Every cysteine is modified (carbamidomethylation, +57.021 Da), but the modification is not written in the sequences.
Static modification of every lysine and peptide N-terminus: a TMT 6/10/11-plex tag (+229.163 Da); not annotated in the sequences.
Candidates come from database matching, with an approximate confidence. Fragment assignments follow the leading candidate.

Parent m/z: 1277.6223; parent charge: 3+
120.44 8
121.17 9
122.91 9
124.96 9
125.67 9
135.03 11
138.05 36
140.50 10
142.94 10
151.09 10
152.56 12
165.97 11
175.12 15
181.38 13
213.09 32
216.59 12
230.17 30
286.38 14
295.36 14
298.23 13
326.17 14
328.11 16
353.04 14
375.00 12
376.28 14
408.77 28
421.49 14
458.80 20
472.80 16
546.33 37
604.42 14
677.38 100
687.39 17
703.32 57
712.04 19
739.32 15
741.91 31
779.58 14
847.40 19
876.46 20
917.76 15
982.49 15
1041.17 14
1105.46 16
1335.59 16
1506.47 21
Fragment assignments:
175.12,y1
703.32,y6
408.77,b3++
472.80,b4++
546.33,b5++
677.38,b7++
741.91,b8++
326.17,internal-PDL
328.11,internal-DPD
230.17,cleaved tag
Candidate peptides:
1. KTQQFFDEM[+15.9949]ADPDLLEESSSLLEPNEMGR (prob. 0.90)
Modified residues: oxidation on M9; Molecular formula: C159[13C]8H262N38[15N]2O58S2; Error: +0.5 ppm; Source protein: V-type proton ATPase 116 kDa subunit a 1 (Atp6v0a1, P25286); Protein positions: 134-162; Species: Rattus norvegicus; Measured neutral mass: 3829.845 Da; Stretches of unproven order: K1-Q3, F6-D7, M9-E23, P24-G28

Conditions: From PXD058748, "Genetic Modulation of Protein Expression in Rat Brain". Organism: Rattus norvegicus. The sample: material: whole brain. Protease for the digest: trypsin. Tandem mass spectra were obtained on Orbitrap Fusion by means of HCD fragmentation.